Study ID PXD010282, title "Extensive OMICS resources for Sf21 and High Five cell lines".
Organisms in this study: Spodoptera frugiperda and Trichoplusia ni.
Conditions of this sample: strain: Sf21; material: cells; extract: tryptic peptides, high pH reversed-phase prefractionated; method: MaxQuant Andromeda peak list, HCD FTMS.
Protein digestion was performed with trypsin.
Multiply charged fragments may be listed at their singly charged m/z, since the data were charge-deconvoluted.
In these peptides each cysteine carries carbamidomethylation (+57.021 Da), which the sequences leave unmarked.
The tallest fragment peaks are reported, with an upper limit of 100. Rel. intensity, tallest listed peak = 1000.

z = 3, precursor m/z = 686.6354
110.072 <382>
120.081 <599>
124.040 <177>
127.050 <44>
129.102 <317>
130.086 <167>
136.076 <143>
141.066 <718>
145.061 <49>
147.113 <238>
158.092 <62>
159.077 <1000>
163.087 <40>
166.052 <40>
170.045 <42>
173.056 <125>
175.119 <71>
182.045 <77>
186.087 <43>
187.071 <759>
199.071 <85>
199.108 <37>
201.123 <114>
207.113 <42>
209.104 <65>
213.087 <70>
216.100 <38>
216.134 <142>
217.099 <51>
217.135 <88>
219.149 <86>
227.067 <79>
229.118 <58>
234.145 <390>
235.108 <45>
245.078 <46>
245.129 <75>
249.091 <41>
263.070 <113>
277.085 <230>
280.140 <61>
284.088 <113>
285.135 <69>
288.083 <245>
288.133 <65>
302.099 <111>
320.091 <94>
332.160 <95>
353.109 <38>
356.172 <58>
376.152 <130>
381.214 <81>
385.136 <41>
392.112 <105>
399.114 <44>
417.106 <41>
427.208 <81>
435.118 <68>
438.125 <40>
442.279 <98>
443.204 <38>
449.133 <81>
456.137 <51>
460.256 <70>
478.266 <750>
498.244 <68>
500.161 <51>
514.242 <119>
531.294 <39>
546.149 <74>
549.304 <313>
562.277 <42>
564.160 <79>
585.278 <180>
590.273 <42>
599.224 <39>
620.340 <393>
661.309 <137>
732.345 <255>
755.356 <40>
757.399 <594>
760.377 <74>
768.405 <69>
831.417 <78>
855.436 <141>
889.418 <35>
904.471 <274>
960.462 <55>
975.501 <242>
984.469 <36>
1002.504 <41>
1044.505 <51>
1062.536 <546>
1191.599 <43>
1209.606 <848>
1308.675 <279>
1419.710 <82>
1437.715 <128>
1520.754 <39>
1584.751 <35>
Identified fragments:
- 147.113: y1
- 234.145: y2
- 381.214: y3
- 478.266: y4
- 549.304: y5
- 620.340: y6
- 757.399: y7
- 904.471: y8
- 975.501: y9
- 1062.536: y10
- 1209.606: y11
- 1308.675: y12
- 1437.715: y13
- 1584.751: y14
- 187.071: b2
- 302.099: b3
- 129.102: y1-H2O
- 130.086: y1-NH3
- 216.134: y2-H2O
- 460.256: y4-H2O
- 531.294: y5-H2O
- 1191.599: y11-H2O
- 1419.710: y13-H2O
- 1520.754: y14-CH4SO
- 284.088: b3-H2O
- 456.137: b5-H2O
- 159.077: a2
- 145.061: int(DG-CO)
- 173.056: int(DG)
- 201.123: int(EV-CO)
- 207.113: int(FS-CO)
- 209.104: int(HA)
- 217.099: int(FS-H2O)
- 217.135: int(PF-CO)
- 227.067: int(ED-H2O)
- 229.118: int(EV)
- 235.108: int(FS)
- 245.078: int(ED)
- 245.129: int(PF)
- 249.091: int(M(ox)E-CO)
- 263.070: int(DM(ox))
- 277.085: int(M(ox)E)
- 280.140: int(HAA)
- 285.135: int(FH)
- 288.083: int(DGD)
- 320.091: int(GDM(ox))
- 332.160: int(PFS)
- 356.172: int(AFH)
- 376.152: int(M(ox)EV)
- 392.112: int(DM(ox)E)
- 427.208: int(AFHA)
- 435.118: int(DGDM(ox))
- 443.204: int(SAFH)
- 449.133: int(GDM(ox)E)
- 110.072: imm. H
- 120.081: imm. F
Ranked matches:
- GEDGDM(ox)EVFSAFHAAPFSK, high, 99%
Mods: oxidation on M6 | Theoretical neutral mass: 2056.8837 Da | Precursor mass error: +0.3 ppm | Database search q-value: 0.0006 | Neutral mass: 2056.884 Da | Residues whose order the peaks leave open: G1-E2, G4-D5